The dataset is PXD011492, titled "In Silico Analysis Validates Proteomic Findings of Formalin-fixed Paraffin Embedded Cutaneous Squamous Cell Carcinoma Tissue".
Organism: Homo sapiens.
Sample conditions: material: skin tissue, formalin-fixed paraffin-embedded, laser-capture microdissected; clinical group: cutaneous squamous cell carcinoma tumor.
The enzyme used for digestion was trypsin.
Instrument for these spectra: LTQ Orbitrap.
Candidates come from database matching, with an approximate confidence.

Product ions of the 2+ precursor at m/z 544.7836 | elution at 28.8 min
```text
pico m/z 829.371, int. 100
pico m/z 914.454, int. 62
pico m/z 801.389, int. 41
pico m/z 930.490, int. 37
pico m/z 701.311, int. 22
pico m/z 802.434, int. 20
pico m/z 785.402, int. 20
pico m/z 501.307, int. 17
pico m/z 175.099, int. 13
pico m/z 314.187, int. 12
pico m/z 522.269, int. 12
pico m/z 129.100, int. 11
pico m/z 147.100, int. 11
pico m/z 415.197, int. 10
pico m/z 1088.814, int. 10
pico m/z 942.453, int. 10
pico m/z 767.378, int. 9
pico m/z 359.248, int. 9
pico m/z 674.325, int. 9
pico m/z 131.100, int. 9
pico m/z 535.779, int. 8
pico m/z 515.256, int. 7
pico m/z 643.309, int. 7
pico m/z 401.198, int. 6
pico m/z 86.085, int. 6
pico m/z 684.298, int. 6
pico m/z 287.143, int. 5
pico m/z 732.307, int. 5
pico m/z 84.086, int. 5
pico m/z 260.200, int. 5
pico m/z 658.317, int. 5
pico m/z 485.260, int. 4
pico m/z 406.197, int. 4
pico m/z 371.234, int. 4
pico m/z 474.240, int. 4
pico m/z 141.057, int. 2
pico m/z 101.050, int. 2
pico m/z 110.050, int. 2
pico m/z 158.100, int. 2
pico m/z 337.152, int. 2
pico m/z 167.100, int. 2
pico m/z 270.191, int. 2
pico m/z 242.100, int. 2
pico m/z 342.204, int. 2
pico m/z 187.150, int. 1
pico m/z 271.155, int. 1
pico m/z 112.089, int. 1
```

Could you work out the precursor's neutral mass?
M = (m/z − 1.00728) × 2 = 1087.553 Da.

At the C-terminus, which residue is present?
Residue: lysine (K).

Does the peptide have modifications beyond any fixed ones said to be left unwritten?
Yes, it is modified: carbamidomethylation on the N-terminus.

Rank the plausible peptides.
[+57.0215]-TQEREQIK (confidence 0.90)

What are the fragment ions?
129.100 -> y1-18, 535.779 -> p-18^2, 701.311 -> b5, 785.402 -> y6-17, 802.434 -> y6, 829.371 -> b6, 914.454 -> a7, 930.490 -> y7, 942.453 -> b7

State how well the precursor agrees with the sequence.
Calculation gives m/z 544.7884, hence an error of -8.8 ppm.

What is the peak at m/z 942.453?
The identity of the m/z 942.453 peak is b7: the first 7 residues (TQEREQI), charge 1+.

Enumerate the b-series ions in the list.
b5, b6 and b7.